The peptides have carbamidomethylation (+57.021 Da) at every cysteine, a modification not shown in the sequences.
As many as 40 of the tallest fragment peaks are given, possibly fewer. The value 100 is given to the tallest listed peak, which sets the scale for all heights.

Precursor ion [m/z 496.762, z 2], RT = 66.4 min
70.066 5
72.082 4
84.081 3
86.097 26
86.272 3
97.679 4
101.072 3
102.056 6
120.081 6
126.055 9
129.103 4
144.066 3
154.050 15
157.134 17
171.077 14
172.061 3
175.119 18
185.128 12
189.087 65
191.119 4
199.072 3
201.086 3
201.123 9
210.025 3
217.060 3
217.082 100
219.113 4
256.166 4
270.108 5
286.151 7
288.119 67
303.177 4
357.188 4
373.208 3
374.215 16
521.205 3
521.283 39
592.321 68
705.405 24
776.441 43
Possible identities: {"SEALAFAQR": 0.99}
Elemental formula: C43H69N13O14
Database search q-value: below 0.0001
Source protein: Uncharacterized protein (LtaPh_2710600, A0A640KKI3)
Residues: 650-658
Species: Leishmania tarentolae
Residues whose order the peaks leave open: S1-E2
Fragment ions: 175.12 is y1 | 303.18 is y2 | 374.22 is y3 | 521.28 is y4 | 592.32 is y5 | 705.41 is y6 | 776.44 is y7 | 217.08 is b2 | 288.12 is b3 | 286.15 is y2-NH3 | 357.19 is y3-NH3 | 199.07 is b2-H2O | 270.11 is b3-H2O | 189.09 is a2 | 157.13 is internal AL-CO | 185.13 is internal AL | 191.12 is internal AF-CO | 201.09 is internal EA | 219.11 is internal AF | 256.17 is internal ALA | 86.10 is immonium L/I | 101.07 is immonium Q | 102.06 is immonium E | 120.08 is immonium F

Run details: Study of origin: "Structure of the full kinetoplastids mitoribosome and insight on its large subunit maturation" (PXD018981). The study's record names Leishmania tarentolae and Trypanosoma cruzi cruzi. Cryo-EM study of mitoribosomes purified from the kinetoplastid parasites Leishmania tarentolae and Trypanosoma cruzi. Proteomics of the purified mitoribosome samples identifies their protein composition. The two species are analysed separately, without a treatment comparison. Proteins were proteolysed with trypsin. For these measurements the instrument was Q Exactive and fragmentation was done by HCD.